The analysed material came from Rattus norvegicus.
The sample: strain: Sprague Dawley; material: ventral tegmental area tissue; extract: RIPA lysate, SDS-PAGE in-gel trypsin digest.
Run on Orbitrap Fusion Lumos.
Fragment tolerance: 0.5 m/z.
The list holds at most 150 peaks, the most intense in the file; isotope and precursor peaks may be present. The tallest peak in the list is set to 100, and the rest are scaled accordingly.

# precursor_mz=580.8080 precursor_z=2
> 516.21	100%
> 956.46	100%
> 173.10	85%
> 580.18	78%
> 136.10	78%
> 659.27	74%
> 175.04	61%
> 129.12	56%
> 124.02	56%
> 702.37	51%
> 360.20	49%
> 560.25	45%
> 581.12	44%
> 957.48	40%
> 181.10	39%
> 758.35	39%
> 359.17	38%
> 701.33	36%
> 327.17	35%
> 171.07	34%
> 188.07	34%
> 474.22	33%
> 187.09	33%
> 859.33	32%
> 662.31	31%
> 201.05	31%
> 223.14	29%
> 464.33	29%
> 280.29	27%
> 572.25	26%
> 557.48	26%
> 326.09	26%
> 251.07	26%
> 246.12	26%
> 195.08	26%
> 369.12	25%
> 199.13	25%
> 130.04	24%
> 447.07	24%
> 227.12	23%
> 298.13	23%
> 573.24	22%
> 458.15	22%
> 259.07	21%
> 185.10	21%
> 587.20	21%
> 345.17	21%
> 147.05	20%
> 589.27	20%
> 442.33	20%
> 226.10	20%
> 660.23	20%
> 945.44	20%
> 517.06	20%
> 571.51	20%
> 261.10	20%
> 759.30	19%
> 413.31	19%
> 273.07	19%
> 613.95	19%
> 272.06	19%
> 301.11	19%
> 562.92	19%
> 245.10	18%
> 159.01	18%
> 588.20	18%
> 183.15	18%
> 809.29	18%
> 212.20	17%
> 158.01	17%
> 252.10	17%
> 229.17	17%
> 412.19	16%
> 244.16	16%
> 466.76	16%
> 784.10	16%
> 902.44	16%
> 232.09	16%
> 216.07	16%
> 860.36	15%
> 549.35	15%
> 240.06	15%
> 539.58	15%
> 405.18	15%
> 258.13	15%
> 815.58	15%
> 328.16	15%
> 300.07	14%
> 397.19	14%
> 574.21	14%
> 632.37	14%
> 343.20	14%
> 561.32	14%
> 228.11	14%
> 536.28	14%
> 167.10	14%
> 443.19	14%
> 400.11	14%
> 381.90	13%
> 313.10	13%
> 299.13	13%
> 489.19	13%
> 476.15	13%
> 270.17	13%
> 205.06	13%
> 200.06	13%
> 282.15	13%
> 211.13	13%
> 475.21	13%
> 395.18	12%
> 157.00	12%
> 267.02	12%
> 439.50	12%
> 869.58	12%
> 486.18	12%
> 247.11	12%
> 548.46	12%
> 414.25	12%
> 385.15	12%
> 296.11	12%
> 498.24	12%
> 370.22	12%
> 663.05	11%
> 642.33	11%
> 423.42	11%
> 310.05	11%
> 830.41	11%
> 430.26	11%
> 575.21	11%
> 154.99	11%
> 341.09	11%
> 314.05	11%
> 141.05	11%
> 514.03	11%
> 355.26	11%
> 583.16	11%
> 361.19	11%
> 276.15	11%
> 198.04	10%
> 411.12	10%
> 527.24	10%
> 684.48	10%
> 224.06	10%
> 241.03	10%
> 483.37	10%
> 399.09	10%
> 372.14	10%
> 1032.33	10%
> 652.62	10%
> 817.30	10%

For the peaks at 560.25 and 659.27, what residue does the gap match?
Peak-to-peak difference 99.02; matches valine (V), residue mass 99.07.

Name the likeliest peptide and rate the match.
GM[Oxidation]PTVVISQGR
Match probability: 0.99
Next best: none close

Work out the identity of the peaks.
ion	m/z
y(1)-H2O	157.00
y(1)-NH3	158.01
y(1)	175.04
b(2)	205.06
y(2)	232.09
y(3)	360.20
y(3) iso1	361.19
y(4)	447.07
y(5)	560.25
y(5) iso1	561.32
b(6)-H2O	583.16
y(6)	659.27
y(6) iso1	660.23
y(7)	758.35
y(7) iso1	759.30
y(8)	859.33
y(8) iso1	860.36
y(9)	956.46
y(9) iso1	957.48

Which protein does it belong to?
Dihydropyrimidinase-related protein 4 (Dpysl4, Q62951), residues 433 to 443.